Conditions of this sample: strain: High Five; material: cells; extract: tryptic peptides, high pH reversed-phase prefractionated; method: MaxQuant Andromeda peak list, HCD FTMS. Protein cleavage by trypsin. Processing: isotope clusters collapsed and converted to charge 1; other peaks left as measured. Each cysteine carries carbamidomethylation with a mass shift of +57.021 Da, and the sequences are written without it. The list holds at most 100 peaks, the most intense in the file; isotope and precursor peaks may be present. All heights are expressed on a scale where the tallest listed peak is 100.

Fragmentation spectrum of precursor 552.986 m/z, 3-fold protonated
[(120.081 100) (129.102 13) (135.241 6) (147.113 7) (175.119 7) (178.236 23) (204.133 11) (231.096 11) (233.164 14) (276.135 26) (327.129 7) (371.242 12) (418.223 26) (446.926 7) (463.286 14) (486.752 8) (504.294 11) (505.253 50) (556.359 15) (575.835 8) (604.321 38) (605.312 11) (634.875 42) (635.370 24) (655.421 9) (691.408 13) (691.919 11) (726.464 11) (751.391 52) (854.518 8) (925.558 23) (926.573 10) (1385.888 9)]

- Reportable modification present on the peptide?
  No, nothing to report.

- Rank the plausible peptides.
  GAFLTEIAQAVGKPVR [very strong, 99%]

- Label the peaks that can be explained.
  175.119,y1
371.242,y3
556.359,y5
655.421,y6
726.464,y7
854.518,y8
925.558,y9
463.286,y9^2
634.875,y12^2
691.408,y13^2
276.135,b3
575.835,y11-NH3^2
231.096,internal TE
120.081,imm. F

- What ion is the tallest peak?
  m/z 120.081 is identified as imm. F, representing the immonium ion of phenylalanine.